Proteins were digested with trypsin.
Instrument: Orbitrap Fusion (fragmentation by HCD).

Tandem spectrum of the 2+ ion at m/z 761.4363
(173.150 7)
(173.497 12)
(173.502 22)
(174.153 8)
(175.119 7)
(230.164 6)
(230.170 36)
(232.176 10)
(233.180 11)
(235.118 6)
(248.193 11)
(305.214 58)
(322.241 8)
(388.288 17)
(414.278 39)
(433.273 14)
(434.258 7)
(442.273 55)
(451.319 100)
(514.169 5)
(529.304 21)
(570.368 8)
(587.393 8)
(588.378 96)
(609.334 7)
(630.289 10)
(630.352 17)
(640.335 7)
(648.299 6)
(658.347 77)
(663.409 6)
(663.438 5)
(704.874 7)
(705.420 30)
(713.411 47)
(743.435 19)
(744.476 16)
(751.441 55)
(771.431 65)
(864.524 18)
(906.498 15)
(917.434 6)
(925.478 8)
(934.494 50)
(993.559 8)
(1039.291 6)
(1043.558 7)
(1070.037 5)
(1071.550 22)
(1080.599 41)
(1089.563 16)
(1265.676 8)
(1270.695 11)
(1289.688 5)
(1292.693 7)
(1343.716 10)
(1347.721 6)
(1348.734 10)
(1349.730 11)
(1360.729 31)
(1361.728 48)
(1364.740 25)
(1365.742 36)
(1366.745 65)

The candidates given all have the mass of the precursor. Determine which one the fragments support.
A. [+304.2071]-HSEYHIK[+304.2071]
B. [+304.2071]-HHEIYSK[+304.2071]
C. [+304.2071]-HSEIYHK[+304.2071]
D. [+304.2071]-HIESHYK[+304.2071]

C, which is [+304.2071]-HSEIYHK[+304.2071]. Matched ions (b and y): 8 for A, 4 for B, 12 for C and 6 for D.

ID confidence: 0.99
Peak identities:
tag ion 305.214
a1 414.278
b1 442.273
y1 451.319
b2 529.304
y2-H2O 570.368
y2 588.378
a3 630.352
b3-H2O 640.335
b3 658.347
a4 743.435
y3 751.441
b4 771.431
y4 864.524
a5 906.498
b5 934.494
y5 993.559
a6 1043.558
b6 1071.550
y6 1080.599